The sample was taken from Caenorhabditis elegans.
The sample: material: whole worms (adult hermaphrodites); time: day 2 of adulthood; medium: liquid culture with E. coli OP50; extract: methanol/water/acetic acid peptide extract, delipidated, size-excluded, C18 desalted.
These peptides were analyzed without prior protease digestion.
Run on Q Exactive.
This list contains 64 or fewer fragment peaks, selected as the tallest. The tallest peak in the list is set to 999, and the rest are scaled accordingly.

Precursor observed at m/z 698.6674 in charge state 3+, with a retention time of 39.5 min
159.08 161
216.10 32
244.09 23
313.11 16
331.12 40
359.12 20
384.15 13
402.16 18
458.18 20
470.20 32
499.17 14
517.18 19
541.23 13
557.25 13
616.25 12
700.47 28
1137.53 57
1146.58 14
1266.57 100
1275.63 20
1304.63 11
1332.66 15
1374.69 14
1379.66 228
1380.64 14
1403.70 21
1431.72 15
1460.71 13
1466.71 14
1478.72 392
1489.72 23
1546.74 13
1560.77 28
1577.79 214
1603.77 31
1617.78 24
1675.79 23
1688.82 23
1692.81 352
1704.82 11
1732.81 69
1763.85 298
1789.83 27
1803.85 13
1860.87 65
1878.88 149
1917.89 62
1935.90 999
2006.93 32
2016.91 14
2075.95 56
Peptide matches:
1. SAGDADVVIEARSGPQAHEGAG (0.99)
PTMs: none; Formula: C85H136N28O34; Monoisotopic mass: 2092.9774 Da; Bonds covered: 12 of 21; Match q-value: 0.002; Protein match: Neuropeptide-Like Protein (nlp-20, Q94233); Measured neutral mass: 2092.980 Da; Order not shown by the fragments: A11-Q16, H18-G22
Peak labels: {"y5": 470.20, "y6": 541.23, "y12": 1137.53, "y13": 1266.57, "y14": 1379.66, "y15": 1478.72, "y16": 1577.79, "y17": 1692.81, "y18": 1763.85, "y19": 1878.88, "y20": 1935.90, "y21": 2006.93, "b2": 159.08, "b3": 216.10, "b4": 331.12, "b5": 402.16, "b6": 517.18, "b7": 616.25, "y15-18": 1460.71, "y16-17": 1560.77, "y17-17": 1675.79, "y19-18": 1860.87, "y20-18": 1917.89, "b4-18": 313.11, "b5-18": 384.15, "b6-18": 499.17, "internal AGD": 244.09, "internal GDAD": 359.12}